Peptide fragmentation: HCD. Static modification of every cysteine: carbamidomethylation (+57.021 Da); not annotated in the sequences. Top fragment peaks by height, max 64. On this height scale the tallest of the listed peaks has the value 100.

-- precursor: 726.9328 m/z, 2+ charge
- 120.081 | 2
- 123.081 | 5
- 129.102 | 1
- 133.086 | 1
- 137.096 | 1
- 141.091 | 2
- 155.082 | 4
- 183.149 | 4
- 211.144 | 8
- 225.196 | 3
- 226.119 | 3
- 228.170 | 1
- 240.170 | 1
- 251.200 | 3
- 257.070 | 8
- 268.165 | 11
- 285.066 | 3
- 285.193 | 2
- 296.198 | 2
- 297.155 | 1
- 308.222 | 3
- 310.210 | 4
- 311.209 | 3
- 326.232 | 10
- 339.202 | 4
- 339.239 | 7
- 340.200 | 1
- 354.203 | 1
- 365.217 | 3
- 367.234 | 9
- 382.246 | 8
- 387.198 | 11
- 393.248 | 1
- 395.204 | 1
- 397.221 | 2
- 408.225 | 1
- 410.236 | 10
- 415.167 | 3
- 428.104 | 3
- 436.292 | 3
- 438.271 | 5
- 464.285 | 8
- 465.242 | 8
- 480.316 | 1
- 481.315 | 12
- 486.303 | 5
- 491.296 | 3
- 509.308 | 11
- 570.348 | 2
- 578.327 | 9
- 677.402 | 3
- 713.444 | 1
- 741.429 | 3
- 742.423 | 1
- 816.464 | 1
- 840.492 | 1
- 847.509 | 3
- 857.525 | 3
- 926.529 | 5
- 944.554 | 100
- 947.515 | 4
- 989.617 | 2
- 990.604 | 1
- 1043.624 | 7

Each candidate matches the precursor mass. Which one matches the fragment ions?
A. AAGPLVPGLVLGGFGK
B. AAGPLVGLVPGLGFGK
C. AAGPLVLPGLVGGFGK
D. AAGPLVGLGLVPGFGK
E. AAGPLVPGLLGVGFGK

AAGPLVPGLVLGGFGK, choice A.

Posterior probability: 99%
Explained peaks: {"944.554": "y(10)", "481.315": "a(6)", "268.165": "GPL internal", "509.308": "b(6)", "410.236": "b(5)", "367.234": "GPLV internal", "578.327": "y(6)", "465.242": "y(5)", "382.246": "a(5)", "211.144": "PL internal", "464.285": "PLVPG internal", "1043.624": "y(11)", "310.210": "PLV internal", "339.202": "AGPL internal", "183.149": "PL-CO internal", "155.082": "GP internal", "857.525": "b(10)-H2O", "226.119": "AGP internal", "847.509": "y(9)", "677.402": "y(7)", "491.296": "b(6)-H2O", "570.348": "y(12)-NH3++", "120.081": "imm F", "480.316": "PGLVL internal", "408.225": "y(4)", "297.155": "b(4)", "129.102": "y(1)-H2O"}